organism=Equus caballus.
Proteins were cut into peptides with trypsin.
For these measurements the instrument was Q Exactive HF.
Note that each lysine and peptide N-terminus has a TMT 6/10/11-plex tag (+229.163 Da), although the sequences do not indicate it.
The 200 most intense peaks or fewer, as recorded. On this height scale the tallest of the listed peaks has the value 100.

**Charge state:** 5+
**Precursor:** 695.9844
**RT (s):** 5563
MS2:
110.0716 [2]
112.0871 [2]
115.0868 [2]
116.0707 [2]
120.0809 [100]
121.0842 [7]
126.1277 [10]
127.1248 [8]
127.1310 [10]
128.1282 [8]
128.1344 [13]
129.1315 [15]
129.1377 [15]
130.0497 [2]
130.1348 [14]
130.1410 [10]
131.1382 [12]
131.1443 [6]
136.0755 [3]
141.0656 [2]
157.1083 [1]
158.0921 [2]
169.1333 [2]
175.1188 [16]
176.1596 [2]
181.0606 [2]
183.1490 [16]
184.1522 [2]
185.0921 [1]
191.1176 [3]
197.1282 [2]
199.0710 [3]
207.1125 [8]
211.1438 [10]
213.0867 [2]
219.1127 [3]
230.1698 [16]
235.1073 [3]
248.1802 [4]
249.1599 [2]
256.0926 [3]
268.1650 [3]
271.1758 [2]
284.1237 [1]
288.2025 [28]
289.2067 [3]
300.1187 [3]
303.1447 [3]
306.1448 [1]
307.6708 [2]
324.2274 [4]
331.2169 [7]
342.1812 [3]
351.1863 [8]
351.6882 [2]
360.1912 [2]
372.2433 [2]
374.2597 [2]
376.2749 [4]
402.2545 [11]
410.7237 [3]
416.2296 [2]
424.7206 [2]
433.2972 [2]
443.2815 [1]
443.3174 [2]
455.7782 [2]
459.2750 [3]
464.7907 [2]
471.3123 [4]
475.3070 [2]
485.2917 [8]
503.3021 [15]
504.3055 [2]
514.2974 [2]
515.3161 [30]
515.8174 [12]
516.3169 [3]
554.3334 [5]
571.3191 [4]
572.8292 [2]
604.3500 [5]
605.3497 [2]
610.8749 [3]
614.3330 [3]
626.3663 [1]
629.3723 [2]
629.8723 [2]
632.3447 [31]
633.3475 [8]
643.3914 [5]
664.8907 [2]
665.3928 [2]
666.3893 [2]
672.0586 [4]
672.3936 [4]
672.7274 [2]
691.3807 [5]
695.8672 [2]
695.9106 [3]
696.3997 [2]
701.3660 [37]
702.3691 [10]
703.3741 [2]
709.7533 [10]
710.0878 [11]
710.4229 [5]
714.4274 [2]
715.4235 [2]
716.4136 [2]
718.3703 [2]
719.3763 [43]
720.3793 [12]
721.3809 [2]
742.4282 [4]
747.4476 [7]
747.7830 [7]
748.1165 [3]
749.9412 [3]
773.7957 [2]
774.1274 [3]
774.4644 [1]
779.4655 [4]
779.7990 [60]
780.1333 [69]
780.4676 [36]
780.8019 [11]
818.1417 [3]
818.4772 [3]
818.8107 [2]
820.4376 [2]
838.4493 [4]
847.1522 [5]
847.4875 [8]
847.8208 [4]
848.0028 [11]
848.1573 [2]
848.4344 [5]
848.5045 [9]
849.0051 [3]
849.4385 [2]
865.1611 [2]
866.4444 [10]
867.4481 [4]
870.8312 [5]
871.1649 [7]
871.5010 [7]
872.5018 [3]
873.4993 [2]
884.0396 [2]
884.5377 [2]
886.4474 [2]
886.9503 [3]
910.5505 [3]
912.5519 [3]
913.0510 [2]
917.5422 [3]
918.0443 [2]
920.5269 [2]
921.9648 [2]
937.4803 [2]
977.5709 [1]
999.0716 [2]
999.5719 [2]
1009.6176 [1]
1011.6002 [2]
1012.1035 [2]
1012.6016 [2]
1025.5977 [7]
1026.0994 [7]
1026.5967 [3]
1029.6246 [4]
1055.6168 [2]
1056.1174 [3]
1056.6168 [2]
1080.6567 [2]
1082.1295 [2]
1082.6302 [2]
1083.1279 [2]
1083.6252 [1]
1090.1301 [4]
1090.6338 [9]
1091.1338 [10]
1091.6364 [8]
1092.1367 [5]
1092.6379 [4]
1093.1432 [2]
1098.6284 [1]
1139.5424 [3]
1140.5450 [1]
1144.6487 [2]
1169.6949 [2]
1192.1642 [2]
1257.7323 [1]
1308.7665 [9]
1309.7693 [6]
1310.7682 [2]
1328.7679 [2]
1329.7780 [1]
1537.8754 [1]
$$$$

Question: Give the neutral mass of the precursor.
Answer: 3474.886 Da. Working: subtract the proton mass 1.00728 from the m/z, then multiply by 5.

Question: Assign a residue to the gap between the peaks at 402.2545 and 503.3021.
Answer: Subtraction gives 101.0476, which matches the residue mass of threonine (T) (101.0477).

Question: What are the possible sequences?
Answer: TATESFASDPILYRPVAVALDTKGPEIR [99%]

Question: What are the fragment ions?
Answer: y1 at 175.1188 | y2 at 288.2025 | y4 at 514.2974 | y5 at 571.3191 | y6++ at 464.7907 | y7 at 1029.6246 | y7++ at 515.3161 | y8 at 1144.6487 | y8++ at 572.8292 | y9 at 1257.7323 | y9++ at 629.3723 | y10 at 1328.7679 | y10++ at 664.8907 | y11++ at 714.4274 | y12++ at 749.9412 | y14++ at 848.0028 | y16+++ at 672.0586 | y17+++ at 709.7533 | y18+++ at 747.4476 | y19+++ at 779.7990 | y20+++ at 818.1417 | y21+++ at 847.1522 | y22+++ at 870.8312 | b1 at 331.2169 | b2 at 402.2545 | b3 at 503.3021 | b4 at 632.3447 | b5 at 719.3763 | b6 at 866.4444 | b7 at 937.4803 | b9 at 1139.5424 | y1-H2O at 157.1083 | y1-NH3 at 158.0921 | y2-NH3 at 271.1758 | y15-NH3++ at 917.5422 | y16-NH3++ at 999.0716 | y17-NH3++ at 1055.6168 | b3-H2O at 485.2917 | b4-H2O at 614.3330 | b5-H2O at 701.3660 | b6-H2O at 848.4344 | a2 at 374.2597 | a3 at 475.3070 | a4 at 604.3500 | a5 at 691.3807 | a6 at 838.4493 | PV-CO internal at 169.1333 | PI-CO internal at 183.1490 | DP-CO internal at 185.0921 | FA-CO internal at 191.1176 | PV internal at 197.1282 | SF-CO internal at 207.1125 | PI internal at 211.1438 | DP internal at 213.0867 | FA internal at 219.1127 | SF internal at 235.1073 | PVA internal at 268.1650 | GPE internal at 284.1237 | SDP internal at 300.1187 | SFA internal at 306.1448 | PIL internal at 324.2274 | PILYR internal at 643.3914 | R-NH3 immonium at 112.0871 | F immonium at 120.0809 | Y immonium at 136.0755 | tag ion at 230.1698 | reporter at 126.1277 | reporter at 127.1248 | reporter at 127.1310 | reporter at 128.1282 | reporter at 128.1344 | reporter at 129.1315 | reporter at 129.1377 | reporter at 130.1348 | reporter at 130.1410 | reporter at 131.1382 | reporter at 131.1443 | F immonium isotope at 121.0842 | PI-CO internal isotope at 184.1522 | y2 isotope at 289.2067 | b3 isotope at 504.3055 | y7++ isotope at 515.8174 | y7++ 2nd isotope at 516.3169 | a4 isotope at 605.3497 | y9++ isotope at 629.8723 | b4 isotope at 633.3475 | y10++ isotope at 665.3928 | y16+++ isotope at 672.3936 | y16+++ 2nd isotope at 672.7274 | b5-H2O isotope at 702.3691 | b5-H2O 2nd isotope at 703.3741 | y17+++ isotope at 710.0878 | y17+++ 2nd isotope at 710.4229 | b5 isotope at 720.3793 | b5 2nd isotope at 721.3809 | y18+++ isotope at 747.7830 | y18+++ 2nd isotope at 748.1165 | y19+++ isotope at 780.1333 | y19+++ 2nd isotope at 780.4676 | y19+++ 3rd isotope at 780.8019 | y20+++ isotope at 818.4772 | y20+++ 2nd isotope at 818.8107 | y21+++ isotope at 847.4875 | y21+++ 2nd isotope at 847.8208 | y21+++ 3rd isotope at 848.1573 | y14++ isotope at 848.5045 | y14++ 2nd isotope at 849.0051 | b6-H2O isotope at 849.4385 | b6 isotope at 867.4481 | y22+++ isotope at 871.1649 | y22+++ 2nd isotope at 871.5010 | y15-NH3++ isotope at 918.0443 | y16-NH3++ isotope at 999.5719 | y17-NH3++ isotope at 1056.1174 | y17-NH3++ 2nd isotope at 1056.6168 | b9 isotope at 1140.5450 | y10 isotope at 1329.7780

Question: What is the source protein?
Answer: Pyruvate kinase (PKM, A0A3Q2I196), residues 159 to 186.

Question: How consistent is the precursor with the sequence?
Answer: The calculated m/z comes out at 695.9898, for an error of -7.8 ppm.